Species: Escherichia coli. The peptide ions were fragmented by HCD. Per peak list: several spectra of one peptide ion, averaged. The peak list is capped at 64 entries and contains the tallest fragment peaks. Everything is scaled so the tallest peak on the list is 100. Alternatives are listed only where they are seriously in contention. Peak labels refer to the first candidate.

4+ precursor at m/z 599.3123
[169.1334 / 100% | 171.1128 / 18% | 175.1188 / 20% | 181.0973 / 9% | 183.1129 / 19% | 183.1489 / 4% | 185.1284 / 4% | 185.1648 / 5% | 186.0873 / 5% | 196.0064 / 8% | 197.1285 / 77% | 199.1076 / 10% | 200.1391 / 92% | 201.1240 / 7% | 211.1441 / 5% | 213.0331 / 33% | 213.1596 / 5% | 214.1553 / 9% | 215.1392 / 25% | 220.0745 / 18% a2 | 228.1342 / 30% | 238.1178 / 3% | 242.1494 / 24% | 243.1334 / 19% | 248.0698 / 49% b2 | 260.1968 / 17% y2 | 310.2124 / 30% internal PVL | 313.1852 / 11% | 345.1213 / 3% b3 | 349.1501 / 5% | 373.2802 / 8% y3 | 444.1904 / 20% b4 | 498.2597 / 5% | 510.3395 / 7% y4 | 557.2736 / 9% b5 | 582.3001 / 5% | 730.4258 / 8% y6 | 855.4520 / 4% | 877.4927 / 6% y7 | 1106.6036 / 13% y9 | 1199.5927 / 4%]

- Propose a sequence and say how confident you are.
  #1 SC(cam)PVLEPTGPLHTQFGYHIIK	0.99

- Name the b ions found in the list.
  b2, b3, b4 and b5.

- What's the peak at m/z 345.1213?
  You are looking at b3 at m/z 345.1213, which corresponds to the first 3 residues (SCP), charge 1+.

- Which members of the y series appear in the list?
  y2, y3, y4, y6, y7 and y9.

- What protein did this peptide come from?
  Peptidyl-prolyl cis-trans isomerase C (ppiC, P0A9L5), residues 68 to 88.